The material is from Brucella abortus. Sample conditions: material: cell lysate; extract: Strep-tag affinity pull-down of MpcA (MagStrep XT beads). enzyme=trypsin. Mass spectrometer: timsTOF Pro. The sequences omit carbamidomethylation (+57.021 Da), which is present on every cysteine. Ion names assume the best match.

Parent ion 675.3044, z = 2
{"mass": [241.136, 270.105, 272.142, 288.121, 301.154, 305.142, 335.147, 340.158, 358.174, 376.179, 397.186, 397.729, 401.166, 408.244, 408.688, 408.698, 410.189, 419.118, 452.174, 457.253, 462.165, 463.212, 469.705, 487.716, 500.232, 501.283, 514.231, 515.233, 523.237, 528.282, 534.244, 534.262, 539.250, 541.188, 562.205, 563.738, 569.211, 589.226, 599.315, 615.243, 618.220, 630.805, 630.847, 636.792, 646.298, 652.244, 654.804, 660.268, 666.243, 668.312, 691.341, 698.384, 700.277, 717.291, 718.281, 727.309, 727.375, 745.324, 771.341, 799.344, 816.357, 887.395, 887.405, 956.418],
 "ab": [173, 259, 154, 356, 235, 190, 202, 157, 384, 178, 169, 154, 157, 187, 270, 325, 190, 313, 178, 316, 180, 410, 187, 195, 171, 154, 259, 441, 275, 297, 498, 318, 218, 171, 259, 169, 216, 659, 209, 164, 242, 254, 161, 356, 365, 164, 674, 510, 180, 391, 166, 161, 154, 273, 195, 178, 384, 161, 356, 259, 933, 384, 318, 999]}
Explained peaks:
mz,ion
305.14,y3 +AQS
376.18,y4 +A
463.21,y5 +S
534.24,y6 +A
589.23,b5
660.27,b6 +A
717.29,b7 +G
816.36,b8 +V
887.40,b9 +A
288.12,y3-NH3
358.17,y4-H2O
956.42,b10-H2O
401.17,int EEAA
Proposed peptide: VCEEAAGVASAAQS
How sure: 0.99
Other contenders: nothing close
Modifications: only the fixed ones; Intensity explained: 33%; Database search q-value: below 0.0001; Order not shown by the fragments: V1-A5, A12-S14